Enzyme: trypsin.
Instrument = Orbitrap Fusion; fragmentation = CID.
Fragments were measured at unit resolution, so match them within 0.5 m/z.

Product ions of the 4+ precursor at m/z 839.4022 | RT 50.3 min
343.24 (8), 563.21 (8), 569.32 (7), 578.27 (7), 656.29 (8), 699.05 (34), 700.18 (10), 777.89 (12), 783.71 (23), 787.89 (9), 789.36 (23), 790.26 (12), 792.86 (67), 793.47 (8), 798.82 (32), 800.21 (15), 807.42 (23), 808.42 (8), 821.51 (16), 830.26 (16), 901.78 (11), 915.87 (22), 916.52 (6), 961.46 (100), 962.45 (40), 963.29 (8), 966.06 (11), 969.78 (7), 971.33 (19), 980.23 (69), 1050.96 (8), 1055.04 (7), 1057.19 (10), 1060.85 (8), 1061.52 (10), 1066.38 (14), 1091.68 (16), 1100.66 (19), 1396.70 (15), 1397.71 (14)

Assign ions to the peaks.
y8 807.42 | y10 +PG 961.46 | y11^2 +H[Carbamidomethyl] 578.27 | y14 +PGS 1396.70 | y14^2 699.05 | y22^2 1050.96 | b12^2 656.29 | b19^2 980.23 | b21^2 +PG 1057.19 | b22^2 +S 1100.66 | b23^3 +H[Carbamidomethyl] 798.82 | y8-H2O 789.36 | y11-H2O^2 569.32 | b22-H2O^2 1091.68 | b32-H2O^3 1055.04 | b1 or y3-H2O 343.24 | b5 or b23-H2O^3 792.86 | y8-H2O iso1 790.26 | y8 iso1 808.42 | y10 iso1 962.45 | y14 iso1 1397.71

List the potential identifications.
[TMT6plex]-LVPRPGSGSSSGSSNSGSQPGSH[Carbamidomethyl]PGSQSGSGER
Confidence in the match: 0.90

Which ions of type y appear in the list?
y8, y10, y11, y14 and y22.